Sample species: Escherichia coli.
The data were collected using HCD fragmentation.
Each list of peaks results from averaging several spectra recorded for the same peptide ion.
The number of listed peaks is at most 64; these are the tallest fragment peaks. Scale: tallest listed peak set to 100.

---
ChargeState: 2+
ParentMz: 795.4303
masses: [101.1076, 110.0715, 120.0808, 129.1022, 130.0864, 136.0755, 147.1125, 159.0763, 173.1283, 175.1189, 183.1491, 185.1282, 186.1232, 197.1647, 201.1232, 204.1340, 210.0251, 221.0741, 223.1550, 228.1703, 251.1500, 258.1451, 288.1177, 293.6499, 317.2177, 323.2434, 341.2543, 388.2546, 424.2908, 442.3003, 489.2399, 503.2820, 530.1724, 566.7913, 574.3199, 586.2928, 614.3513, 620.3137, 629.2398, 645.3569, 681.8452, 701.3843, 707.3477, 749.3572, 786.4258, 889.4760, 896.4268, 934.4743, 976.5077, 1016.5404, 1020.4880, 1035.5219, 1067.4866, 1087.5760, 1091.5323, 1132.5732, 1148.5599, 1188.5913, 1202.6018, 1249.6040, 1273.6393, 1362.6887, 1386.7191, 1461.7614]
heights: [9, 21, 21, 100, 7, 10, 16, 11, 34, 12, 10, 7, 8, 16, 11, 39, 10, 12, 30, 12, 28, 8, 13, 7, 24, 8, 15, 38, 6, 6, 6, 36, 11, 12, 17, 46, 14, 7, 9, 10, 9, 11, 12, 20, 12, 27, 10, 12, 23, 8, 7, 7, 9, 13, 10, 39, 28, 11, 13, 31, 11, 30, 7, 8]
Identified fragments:
101.11 → a1
120.08 → immonium F
129.10 → y1-18
130.09 → y1-17
147.11 → y1
159.08 → int(TG)
185.13 → int(AL)
186.12 → y2-18
204.13 → y2
228.17 → b2
317.22 → y3
323.24 → b3-18
341.25 → b3
388.25 → y4
424.29 → b4-18
442.30 → b4
503.28 → y5
574.32 → y6
614.35 → b6
645.36 → y7
681.85 → y14^2+
701.38 → b7
786.43 → precursor-18^2+
889.48 → y9
976.51 → y10
1016.54 → b10
1087.58 → b11
1091.53 → y11
1148.56 → y12
1202.60 → b12
1249.60 → y13
1273.64 → b13
1362.69 → y14
1386.72 → b14
1461.76 → y15
Proposed sequence: KVLTGDSPFAAN[+0.9840]ALGK (very strong, 99%)
Mods: deamidation on N12
Bond coverage: 14 of 15
Order taken from the database: P8-F9